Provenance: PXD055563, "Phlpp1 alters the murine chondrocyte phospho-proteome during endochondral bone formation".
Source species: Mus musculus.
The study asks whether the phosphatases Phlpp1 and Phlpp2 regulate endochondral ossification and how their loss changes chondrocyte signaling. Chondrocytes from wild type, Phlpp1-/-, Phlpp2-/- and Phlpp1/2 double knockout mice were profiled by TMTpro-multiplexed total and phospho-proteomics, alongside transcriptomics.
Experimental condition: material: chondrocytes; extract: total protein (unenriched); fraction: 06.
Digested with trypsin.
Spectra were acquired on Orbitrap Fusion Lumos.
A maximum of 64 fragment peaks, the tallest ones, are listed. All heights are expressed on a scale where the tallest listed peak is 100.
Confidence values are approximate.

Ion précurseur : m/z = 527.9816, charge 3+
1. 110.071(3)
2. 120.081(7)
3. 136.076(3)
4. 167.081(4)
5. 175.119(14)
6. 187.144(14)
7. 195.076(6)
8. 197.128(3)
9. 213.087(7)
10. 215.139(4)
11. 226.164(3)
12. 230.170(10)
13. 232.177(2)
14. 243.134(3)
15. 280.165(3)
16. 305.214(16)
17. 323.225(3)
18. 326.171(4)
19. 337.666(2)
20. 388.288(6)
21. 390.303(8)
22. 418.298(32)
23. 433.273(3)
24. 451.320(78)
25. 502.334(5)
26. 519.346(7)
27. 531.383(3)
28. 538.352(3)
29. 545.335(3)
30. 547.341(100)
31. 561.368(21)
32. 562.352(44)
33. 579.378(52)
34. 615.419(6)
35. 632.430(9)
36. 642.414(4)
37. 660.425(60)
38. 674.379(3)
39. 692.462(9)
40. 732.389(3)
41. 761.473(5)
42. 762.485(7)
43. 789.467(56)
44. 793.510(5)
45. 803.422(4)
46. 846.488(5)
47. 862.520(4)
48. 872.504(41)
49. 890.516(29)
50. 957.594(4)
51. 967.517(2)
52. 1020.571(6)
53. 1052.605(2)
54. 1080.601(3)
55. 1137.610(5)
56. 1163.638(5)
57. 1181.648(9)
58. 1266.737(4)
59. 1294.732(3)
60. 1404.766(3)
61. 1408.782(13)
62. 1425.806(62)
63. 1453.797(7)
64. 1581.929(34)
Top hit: [TMTpro]-TREEFLTLIR
Confidence in the match: 0.90
Modified residues: a TMTpro tag on the N-terminus; Elemental formula: C65[13C]7H121N17[15N]2O20; Precursor error: +1.2 ppm; Explained intensity: 15%; Cleavages seen: 7 of 9; Measured neutral mass: 1580.923 Da
Assignments:
120.081  F immonium
175.119  y1
305.214  intact tag
502.334  y4
545.335  b2-NH3
615.419  y5
674.379  b3-NH3
762.485  y6
803.422  b4-NH3
967.517  b5
1020.571  y8
1052.605  a6
1080.601  b6
1163.638  b7-H2O
1181.648  b7
1266.737  a8
1294.732  b8
1581.929  precursor
Further peaks fit a co-eluting peptide: [TMTpro]-IEIETLQK[TMTpro] [z=3] - y1 451.320, b2 547.341, y2 579.378, b3 660.425, y3 692.462, b4 789.467, y4 793.510, b5 890.516